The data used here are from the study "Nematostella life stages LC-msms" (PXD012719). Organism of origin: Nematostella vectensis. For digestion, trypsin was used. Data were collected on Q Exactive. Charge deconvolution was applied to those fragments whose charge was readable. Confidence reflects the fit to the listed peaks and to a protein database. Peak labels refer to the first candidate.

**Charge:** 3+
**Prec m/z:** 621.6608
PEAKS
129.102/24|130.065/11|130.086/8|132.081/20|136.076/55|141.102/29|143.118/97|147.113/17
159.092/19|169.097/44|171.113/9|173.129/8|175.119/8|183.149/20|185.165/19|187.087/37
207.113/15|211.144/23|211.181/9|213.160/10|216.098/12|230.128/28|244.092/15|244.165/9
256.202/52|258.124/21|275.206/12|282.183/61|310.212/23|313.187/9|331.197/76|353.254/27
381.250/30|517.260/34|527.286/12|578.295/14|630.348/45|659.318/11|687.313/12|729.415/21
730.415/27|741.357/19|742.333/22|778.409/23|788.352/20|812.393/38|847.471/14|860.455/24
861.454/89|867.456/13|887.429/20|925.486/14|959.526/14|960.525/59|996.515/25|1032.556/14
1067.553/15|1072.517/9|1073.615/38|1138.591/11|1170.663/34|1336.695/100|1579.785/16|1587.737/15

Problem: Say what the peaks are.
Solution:
y1-18	129.102
y1-17	130.086
Imm-Y	136.076
a1	143.118
y1	147.113
b1	171.113
a2	256.202
y2	275.206
b4	527.286
y5	578.295
y6	741.357
b7-18	778.409
y7	812.393
b8	867.456
y8	925.486
y9	996.515
y10	1067.553
y11	1138.591
y13	1336.695
y15	1579.785

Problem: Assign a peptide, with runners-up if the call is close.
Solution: [Carbamidomethyl]-IINEPTAAAIAYGMDKK
Match probability: 90%

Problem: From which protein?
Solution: Endoplasmic reticulum chaperone BIP (NEMVEDRAFT_v1g216823, A7SSL5), residues 202 to 218.

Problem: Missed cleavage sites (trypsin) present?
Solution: 1 found, after K16.